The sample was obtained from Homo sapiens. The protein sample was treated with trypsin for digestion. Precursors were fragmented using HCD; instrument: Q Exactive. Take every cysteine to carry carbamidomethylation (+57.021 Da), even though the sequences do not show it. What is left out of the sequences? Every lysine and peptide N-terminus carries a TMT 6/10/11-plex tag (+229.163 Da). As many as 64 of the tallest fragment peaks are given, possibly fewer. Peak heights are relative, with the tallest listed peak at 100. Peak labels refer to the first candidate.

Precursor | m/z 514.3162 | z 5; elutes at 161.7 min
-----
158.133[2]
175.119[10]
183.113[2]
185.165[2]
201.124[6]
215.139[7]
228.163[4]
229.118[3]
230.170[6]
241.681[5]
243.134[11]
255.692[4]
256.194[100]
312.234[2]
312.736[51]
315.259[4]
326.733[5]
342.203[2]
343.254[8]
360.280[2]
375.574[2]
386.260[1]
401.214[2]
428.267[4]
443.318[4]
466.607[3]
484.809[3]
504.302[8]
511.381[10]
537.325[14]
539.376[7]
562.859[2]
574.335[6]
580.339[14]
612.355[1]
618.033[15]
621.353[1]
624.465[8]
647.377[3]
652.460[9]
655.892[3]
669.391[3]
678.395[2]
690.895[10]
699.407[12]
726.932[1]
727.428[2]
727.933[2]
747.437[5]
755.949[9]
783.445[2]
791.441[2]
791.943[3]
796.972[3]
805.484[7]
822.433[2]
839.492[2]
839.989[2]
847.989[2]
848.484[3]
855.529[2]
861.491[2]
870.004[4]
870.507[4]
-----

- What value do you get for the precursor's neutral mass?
  The value is 2566.545 Da, the product of (m/z − 1.00728) and 5.

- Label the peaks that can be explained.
  * 175.119 = y1+
* 230.170 = cleaved tag
* 315.259 = a1+
* 342.203 = int(LEV)
* 343.254 = b1+
* 375.574 = y7+++
* 401.214 = y3+
* 428.267 = y5++
* 466.607 = y10+++
* 484.809 = y6++
* 504.302 = y11+++
* 537.325 = y12+++
* 539.376 = b3-CH4SO+
* 562.859 = y7++
* 580.339 = y13+++
* 618.033 = y14+++
* 647.377 = y9-NH3++
* 652.460 = b4-CH4SO+
* 655.892 = y9++
* 690.895 = y10-NH3++
* 699.407 = y10++
* 747.437 = y11-NH3++
* 755.949 = y11++
* 796.972 = y12-NH3++
* 805.484 = y12++
* 855.529 = y5+
* 861.491 = y13-NH3++
* 870.004 = y13++
* 870.507 = y13++ M+1

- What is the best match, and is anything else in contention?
  LM[+15.9949]LLLEVISGERLPKPER [good, 90%]

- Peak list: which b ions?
  b1.

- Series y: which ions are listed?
  y1, y3, y5, y6, y7, y9, y10, y11, y12, y13 and y14.